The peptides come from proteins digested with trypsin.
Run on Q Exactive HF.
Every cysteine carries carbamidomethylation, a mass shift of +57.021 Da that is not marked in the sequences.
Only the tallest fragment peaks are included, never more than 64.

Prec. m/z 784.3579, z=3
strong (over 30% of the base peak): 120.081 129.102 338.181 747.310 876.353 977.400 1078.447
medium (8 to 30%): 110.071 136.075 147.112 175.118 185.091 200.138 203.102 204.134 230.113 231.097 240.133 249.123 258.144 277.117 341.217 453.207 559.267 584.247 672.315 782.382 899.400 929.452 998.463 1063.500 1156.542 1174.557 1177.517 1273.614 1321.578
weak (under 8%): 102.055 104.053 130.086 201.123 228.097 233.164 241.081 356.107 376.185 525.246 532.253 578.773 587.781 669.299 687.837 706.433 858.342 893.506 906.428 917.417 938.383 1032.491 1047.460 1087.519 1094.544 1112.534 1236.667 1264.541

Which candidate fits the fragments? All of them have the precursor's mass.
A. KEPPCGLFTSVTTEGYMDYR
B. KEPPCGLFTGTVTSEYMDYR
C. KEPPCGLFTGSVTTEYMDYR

C, peptide KEPPCGLFTGSVTTEYMDYR.

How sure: firm
Fragment ions:
y1 +R	175.118
y2 +Y	338.181
y3 +D	453.207
y4 +M	584.247
y5 +Y	747.310
y6 +E	876.353
y7 +T	977.400
y8 +T	1078.447
y9 +V	1177.517
y10 +S	1264.541
y11 +G	1321.578
y18++	1047.460
b2 +KE	258.144
b6	669.299
b7 +L	782.382
b8 +F	929.452
b10 +TG	1087.519
b11 +S	1174.557
b11++	587.781
b12 +V	1273.614
b13++ +T	687.837
y6-H2O	858.342
b2-H2O	240.133
b11-H2O	1156.542
b11-H2O++	578.773
int TT-H2O	185.091
int VT	201.123
int TT	203.102
int TE	231.097
int FT	249.123
int PPCGL	525.246
int PPCGLF	672.315
imm(E)	102.055
imm(M)	104.053
imm(F)	120.081
imm(Y)	136.075